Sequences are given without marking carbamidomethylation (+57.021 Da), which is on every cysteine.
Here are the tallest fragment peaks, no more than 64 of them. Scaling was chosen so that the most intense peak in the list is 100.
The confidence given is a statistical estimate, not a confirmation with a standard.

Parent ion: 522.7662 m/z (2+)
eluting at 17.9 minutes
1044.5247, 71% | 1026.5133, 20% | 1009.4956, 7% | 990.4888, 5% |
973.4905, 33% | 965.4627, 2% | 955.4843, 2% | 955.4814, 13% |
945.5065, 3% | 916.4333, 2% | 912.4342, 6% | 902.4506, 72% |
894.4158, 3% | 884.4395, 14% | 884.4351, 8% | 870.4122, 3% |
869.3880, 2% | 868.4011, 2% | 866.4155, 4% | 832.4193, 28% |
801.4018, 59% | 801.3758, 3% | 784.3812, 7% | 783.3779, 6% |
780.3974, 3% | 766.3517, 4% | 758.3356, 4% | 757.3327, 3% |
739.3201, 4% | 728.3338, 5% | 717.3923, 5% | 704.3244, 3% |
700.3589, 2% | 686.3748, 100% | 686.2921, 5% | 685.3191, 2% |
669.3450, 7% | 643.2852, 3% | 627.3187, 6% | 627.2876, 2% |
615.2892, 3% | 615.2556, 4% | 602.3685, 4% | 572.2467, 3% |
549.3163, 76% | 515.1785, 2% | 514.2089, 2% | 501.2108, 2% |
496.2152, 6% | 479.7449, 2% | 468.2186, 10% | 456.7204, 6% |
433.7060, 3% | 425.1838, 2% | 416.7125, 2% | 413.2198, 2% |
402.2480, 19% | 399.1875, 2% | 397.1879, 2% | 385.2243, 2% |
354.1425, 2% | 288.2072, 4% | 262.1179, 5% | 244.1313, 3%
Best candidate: AATDHFNIR
Certainty: 99%
Chemical formula: C45H69N15O14; Bonds covered: 8 of 8; Order not shown by the fragments: none
Peak annotations: 686.3748 -> y5; 549.3163 -> y4; 902.4506 -> y7; 1044.5247 -> parent; 801.4018 -> y6; 973.4905 -> y8; 402.2480 -> y3; 884.4395 -> y7-H2O; 955.4814 -> y8-H2O; 468.2186 -> a5; 669.3450 -> y5-NH3; 784.3812 -> y6-NH3; 496.2152 -> b5; 262.1179 -> FN internal; 288.2072 -> y2; 739.3201 -> b7-H2O; 643.2852 -> b6; 870.4122 -> b8; 757.3327 -> b7; 615.2892 -> a6; 244.1313 -> b3; 385.2243 -> y3-NH3; 501.2108 -> TDHF internal; 354.1425 -> TDH internal; 514.2089 -> DHFN internal

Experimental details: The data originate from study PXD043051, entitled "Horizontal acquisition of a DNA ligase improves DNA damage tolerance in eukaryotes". The sample is from Adineta vaga. The sample: material: whole animal soluble protein extract. Enzymatic digestion was performed using trypsin. Analysis was carried out on timsTOF Pro.